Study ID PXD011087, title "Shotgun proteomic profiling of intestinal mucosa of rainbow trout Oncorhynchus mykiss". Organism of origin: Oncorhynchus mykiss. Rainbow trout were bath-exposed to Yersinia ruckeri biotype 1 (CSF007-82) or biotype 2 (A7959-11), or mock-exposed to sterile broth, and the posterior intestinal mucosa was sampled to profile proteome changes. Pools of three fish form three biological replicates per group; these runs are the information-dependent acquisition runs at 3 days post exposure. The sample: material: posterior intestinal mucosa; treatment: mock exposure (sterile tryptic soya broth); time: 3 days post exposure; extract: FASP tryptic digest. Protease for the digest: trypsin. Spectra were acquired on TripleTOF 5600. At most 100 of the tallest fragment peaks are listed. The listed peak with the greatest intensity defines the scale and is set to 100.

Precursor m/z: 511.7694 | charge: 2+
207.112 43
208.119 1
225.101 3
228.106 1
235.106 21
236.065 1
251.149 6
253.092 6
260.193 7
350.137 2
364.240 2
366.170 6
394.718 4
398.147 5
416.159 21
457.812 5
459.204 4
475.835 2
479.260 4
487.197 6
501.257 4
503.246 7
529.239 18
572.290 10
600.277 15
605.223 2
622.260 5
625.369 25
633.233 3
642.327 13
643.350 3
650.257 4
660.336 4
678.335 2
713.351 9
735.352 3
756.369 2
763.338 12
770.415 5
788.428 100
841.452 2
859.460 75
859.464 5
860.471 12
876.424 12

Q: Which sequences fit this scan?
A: YAYDHLIK - confident

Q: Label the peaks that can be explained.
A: 207.11 [a2+], 235.11 [b2+], 251.15 [int(HL)], 253.09 [int(DH)], 260.19 [y2+], 394.72 [y6++], 416.16 [int(YDH)], 479.26 [int(DHLI)], 529.24 [int(YDHL)], 622.26 [a5+], 625.37 [y5+], 650.26 [b5+], 763.34 [b6+], 770.42 [y6-H2O+], 788.43 [y6+], 841.45 [y7-H2O+], 859.46 [y7+], 876.42 [b7+]

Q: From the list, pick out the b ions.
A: b2, b5, b6 and b7.

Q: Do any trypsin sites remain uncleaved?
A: No, none.

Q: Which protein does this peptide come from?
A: Collagen alpha-2(VI) chain (A0A8K9Y5T1), residues 702 to 709 (not unique: other genes encoding it, 5).